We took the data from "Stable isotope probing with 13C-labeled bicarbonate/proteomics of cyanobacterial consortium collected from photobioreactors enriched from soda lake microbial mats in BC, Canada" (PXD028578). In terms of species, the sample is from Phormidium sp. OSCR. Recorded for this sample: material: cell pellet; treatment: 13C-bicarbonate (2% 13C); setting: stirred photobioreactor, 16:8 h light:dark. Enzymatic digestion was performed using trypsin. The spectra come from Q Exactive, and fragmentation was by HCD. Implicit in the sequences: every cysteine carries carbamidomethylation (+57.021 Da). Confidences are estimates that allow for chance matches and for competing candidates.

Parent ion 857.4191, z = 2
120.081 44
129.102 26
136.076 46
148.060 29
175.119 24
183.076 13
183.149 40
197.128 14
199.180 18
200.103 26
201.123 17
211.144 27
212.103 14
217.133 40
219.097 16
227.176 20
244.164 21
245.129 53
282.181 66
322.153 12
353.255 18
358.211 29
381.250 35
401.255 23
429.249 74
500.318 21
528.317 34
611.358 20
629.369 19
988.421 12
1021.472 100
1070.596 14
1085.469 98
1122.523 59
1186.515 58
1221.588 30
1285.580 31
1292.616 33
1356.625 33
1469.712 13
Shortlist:
1. FPIAVTPGGFFEEM(+15.99)R	0.99
Mods: oxidation on M14
Error: +0.2 ppm
Share of listed intensity explained: 76%
Observed mass: 1712.824 Da
Order taken from the database: F1-P2, G8-E13
Peak assignments: 120.081 (F immonium), 175.119 (y1), 183.149 (internal-PI-CO), 201.123 (internal-VT), 211.144 (internal-PI), 212.103 (internal-PGG), 217.133 (a2), 245.129 (b2), 282.181 (internal-PIA), 322.153 (y2), 358.211 (b3), 381.250 (internal-PIAV), 401.255 (a4), 429.249 (b4), 528.317 (b5), 611.358 (b6-H2O), 629.369 (b6), 988.421 (y8), 1021.472 (y9-CH4SO), 1085.469 (y9), 1122.523 (y10-CH4SO), 1186.515 (y10), 1221.588 (y11-CH4SO), 1285.580 (y11), 1356.625 (y12), 1469.712 (y13)